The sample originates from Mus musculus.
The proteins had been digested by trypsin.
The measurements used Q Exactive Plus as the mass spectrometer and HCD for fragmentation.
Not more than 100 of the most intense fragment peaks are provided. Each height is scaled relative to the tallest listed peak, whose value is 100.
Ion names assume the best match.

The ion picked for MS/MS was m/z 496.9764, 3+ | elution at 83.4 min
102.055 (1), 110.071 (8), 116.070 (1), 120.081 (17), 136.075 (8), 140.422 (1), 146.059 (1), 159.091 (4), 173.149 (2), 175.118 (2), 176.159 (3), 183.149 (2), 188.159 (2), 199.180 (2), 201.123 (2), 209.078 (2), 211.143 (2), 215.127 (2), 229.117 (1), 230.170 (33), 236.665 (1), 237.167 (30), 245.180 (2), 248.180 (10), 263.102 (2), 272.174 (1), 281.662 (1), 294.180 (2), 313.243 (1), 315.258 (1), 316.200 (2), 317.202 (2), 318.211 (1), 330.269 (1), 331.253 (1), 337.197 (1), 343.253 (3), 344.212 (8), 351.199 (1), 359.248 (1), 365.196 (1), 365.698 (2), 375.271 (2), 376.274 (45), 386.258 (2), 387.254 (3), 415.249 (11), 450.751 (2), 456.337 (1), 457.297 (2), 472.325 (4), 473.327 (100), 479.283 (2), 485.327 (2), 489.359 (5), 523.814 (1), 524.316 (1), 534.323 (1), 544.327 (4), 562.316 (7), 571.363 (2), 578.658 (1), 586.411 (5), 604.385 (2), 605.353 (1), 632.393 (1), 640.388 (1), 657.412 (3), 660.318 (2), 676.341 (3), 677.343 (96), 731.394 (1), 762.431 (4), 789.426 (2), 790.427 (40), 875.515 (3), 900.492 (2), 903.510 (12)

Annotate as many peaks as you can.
{"120.081": "imm. F", "183.149": "int. LP-CO", "201.123": "int. DL-CO", "211.143": "int. LP", "229.117": "int. DL", "230.170": "tag ion", "237.167": "y2^2", "263.102": "int. FD", "344.212": "b1", "359.248": "y1-NH3", "376.274": "y1", "387.254": "a2", "415.249": "b2", "473.327": "y2", "534.323": "a3", "562.316": "b3", "586.411": "y3", "660.318": "b4-NH3", "677.343": "b4", "762.431": "a5", "790.427": "b5", "875.515": "a6", "903.510": "b6"}

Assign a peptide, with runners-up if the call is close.
1. (+229.16)-NAFDLLLPK(+229.16), 99%

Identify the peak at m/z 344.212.
Peak m/z 344.212 -> b1: the first residue (N), charge 1+.

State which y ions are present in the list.
y1, y2 and y3.